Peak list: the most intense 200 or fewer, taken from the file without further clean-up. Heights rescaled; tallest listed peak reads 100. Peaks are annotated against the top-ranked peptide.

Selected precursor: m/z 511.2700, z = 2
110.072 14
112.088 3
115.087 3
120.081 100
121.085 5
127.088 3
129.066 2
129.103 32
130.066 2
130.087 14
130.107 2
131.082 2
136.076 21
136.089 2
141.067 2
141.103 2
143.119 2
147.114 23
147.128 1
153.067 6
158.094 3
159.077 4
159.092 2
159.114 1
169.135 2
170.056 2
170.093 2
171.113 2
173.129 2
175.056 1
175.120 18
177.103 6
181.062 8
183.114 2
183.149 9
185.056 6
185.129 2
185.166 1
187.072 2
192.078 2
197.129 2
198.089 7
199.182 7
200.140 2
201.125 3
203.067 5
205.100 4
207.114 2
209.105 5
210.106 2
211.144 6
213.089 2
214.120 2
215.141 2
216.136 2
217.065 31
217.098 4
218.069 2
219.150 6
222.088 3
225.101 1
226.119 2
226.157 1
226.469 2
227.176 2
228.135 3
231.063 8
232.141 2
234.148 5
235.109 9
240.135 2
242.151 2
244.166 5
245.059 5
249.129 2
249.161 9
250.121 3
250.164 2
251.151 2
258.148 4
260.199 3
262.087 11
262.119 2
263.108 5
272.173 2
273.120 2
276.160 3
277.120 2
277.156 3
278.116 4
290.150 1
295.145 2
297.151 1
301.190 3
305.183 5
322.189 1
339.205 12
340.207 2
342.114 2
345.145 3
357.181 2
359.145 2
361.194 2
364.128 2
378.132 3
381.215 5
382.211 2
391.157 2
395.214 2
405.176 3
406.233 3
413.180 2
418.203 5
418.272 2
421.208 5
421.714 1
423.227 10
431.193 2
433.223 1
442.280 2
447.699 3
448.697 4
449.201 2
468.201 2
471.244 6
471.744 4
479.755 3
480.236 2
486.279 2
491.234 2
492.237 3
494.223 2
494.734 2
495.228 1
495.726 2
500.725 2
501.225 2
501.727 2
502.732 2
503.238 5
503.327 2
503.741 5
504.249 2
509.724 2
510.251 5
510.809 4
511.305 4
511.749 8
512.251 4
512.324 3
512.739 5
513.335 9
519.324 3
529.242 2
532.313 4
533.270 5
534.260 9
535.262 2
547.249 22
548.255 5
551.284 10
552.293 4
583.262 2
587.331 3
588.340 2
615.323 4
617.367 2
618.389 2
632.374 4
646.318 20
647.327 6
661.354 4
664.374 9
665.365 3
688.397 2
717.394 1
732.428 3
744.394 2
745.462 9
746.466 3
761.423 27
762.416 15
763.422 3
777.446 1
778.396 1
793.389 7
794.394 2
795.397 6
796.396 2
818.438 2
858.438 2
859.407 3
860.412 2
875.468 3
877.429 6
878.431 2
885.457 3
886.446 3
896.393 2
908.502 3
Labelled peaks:
- y1-H2O, 129.10
- y1-NH3, 130.09
- y1-H2O isotope, 130.11
- a2, 131.08
- b2-H2O, 141.07
- y1, 147.11
- b2, 159.08
- y2-H2O, 216.14
- y2, 234.15
- a3, 262.12
- y3, 305.18
- y4, 406.23
- y8-H2O++, 423.23
- b5, 503.24
- y5, 519.32
- y6, 618.39
- y7, 732.43
Best candidate: GTMNVLTASK (highly likely, 90%)
PTMs: none
Molecular formula: C42H76N12O15S
Theoretical neutral mass: 1020.5274 Da
Mass error: -1.9 ppm
Bond coverage: 8 of 9
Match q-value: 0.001
Observed mass: 1020.525 Da
Order not shown by the fragments: G1-T2
Likely interfering peptide: DDFVEQDR [z=2] - y1 175.12, b2 231.06, y2 290.15, b3 378.13, y4 547.25, y5 646.32, y6 793.39

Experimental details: Proteins were proteolysed with trypsin. Peptides were fragmented with HCD.